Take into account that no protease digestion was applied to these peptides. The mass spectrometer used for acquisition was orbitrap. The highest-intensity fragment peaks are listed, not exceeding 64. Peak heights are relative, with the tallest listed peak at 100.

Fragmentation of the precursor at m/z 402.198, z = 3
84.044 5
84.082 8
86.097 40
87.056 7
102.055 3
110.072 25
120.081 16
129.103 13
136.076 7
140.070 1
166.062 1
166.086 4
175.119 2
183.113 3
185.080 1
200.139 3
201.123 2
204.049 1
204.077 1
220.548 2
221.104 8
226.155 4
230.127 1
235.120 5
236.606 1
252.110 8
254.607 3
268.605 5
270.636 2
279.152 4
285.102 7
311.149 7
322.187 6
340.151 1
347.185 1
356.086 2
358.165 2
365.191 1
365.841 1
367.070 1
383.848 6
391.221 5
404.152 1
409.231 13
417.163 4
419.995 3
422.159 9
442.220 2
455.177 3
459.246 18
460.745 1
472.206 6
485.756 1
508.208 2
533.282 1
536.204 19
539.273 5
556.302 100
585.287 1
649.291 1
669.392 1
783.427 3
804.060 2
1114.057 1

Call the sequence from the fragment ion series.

With a charge of 3+, the precursor at m/z 402.198 amounts to 1203.572 Da as a neutral molecule.

y ladder as read from the C-terminus, with water plus a proton (19.018) as the base:
y1 166.086: +147.068 = F
y2 322.187: +156.101 = R
y3 459.246: +137.059 = H
y4 556.302: +97.056 = P
y6 783.427: +227.125 = a gap that may be A + R, or L/I + N, or Q + V (this step gives no order)
Difference between MH+ and the last y ion: 421.15 = a gap, not read here

b fragments, read from the N-terminus, starting with one proton (1.007):
b2 285.102: +284.095 = a gap that may be H + M(+15.99) (this step gives no order)
b3 422.159: +137.057 = H
b4 536.204: +114.045 = N
b5 649.291: +113.087 = L/I

What the steps support is [gap 284.095]HNLPHRF; they leave the rest open. L stands for leucine or isoleucine, which have the same mass.

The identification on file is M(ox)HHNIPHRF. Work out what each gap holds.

284.095 Da is M(ox)H, whose residues add up to 284.094.
Peptide mass: 1203.572 Da (calculated).

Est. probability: 99%
Identified fragments: 86.097 is L/I immonium, 87.056 is N immonium, 110.072 is H immonium, 120.081 is F immonium, 166.086 is y1, 221.104 is b2-CH4SO, 230.127 is y3++, 235.120 is int(PH), 252.110 is int(HN), 268.605 is b4++, 285.102 is b2, 322.187 is y2, 358.165 is b3-CH4SO, 365.191 is int(HNI), 391.221 is int(PHR), 404.152 is b3-H2O, 422.159 is b3, 442.220 is y3-NH3, 459.246 is y3, 460.745 is y7++, 472.206 is b4-CH4SO, 508.208 is a4, 536.204 is b4, 539.273 is y4-NH3, 556.302 is y4, 585.287 is b5-CH4SO, 649.291 is b5, 783.427 is y6